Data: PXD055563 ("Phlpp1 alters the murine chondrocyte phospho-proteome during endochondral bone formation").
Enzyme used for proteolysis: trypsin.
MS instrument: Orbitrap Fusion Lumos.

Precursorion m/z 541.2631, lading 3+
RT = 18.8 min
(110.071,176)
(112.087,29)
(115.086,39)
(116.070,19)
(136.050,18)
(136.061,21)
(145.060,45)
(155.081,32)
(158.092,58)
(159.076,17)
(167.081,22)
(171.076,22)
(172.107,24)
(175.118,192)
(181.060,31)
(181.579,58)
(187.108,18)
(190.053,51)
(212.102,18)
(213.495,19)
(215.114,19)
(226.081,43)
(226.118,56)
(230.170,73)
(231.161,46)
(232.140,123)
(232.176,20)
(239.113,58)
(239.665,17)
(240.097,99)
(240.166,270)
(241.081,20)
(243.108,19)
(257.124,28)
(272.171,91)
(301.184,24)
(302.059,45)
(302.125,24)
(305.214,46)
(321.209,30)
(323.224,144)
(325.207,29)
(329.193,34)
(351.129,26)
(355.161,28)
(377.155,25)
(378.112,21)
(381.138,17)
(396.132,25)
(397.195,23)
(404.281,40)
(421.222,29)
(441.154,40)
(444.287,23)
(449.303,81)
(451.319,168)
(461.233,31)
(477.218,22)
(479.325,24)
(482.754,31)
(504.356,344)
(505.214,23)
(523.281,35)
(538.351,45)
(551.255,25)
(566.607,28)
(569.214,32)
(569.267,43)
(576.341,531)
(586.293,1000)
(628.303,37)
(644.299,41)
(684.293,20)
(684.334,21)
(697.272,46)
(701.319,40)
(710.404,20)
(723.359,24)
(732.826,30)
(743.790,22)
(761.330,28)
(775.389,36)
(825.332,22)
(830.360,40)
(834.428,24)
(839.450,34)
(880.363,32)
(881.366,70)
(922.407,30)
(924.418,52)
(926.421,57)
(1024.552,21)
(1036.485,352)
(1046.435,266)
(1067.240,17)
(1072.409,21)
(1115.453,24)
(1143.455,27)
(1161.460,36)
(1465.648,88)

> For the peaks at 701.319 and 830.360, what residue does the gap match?
It works out to 129.041, which fits glutamate (E) (residue mass 129.043).

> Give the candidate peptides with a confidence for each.
[TMTpro]-RN[Deamidated]SEEDPQEGR 99%

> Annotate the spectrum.
112.087: imm R-NH3, 158.092: y1-NH3, 175.118: y1, 215.114: y2-NH3, 226.118: int PQ, 231.161: b1++, 232.140: y2, 305.214: tag ion, 355.161: int PQE, 461.233: b5++, 569.267: y5-NH3, 576.341: b2, 586.293: y5, 684.293: y6-NH3, 701.319: y6, 775.389: b4-NH3, 830.360: y7, 1036.485: b6, 1046.435: y9, 1143.455: y10-H2O, 1161.460: y10

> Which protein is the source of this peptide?
Neuroblastoma amplified sequence (Nbas, E9Q411), residues 1920 to 1930.

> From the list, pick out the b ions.
b1, b2, b5 and b6.

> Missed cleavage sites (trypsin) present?
Yes, 1: after R1.